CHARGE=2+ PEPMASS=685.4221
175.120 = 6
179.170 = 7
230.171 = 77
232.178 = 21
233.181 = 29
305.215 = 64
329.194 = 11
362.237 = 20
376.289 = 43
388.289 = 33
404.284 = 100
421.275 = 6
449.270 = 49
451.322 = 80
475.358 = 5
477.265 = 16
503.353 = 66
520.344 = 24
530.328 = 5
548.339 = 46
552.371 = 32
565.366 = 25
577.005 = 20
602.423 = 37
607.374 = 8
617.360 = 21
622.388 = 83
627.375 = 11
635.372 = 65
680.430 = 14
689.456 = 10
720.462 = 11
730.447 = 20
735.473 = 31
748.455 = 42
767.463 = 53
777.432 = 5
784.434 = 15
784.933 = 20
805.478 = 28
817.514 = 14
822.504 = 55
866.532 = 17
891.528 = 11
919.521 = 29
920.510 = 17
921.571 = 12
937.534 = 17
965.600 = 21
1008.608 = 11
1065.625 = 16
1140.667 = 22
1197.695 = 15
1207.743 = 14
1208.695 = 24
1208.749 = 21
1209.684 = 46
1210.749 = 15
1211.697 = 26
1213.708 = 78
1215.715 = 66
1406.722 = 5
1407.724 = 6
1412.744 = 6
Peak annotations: 305.215 -> intact tag, 362.237 -> b1, 421.275 -> a2, 449.270 -> b2, 451.322 -> y1, 520.344 -> a3, 530.328 -> b3-18, 548.339 -> b3, 565.366 -> y2, 607.374 -> a4, 617.360 -> b4-18, 622.388 -> y3, 635.372 -> b4, 720.462 -> a5, 730.447 -> b5-18, 735.473 -> y4, 748.455 -> b5, 805.478 -> b6, 822.504 -> y5, 891.528 -> a7, 919.521 -> b7, 921.571 -> y6, 1008.608 -> y7
Leading candidate: (+304.21)-GSVSLGNK(+304.21) - near certain, 99%
Elemental formula: C47[13C]14H106N12[15N]4O18 | Calculated monoisotopic mass: 1368.8222 Da | Precursor mass error: +5.4 ppm | Organism: Mus musculus

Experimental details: The biological source of the sample is Mus musculus. The study examines how protein solubility (the insoluble proteome) changes in mouse white adipose tissue with aging. Soluble and insoluble tissue fractions were labeled with 18-plex TMT, pooled into one mix, and analyzed as a series of basic pH reverse phase fractions. The sample: run type: fraction series; material: white adipose tissue; fraction: basic pH reverse phase fraction 34. Protein digestion was performed with trypsin. Which instrument and fragmentation? Q Exactive HF and HCD.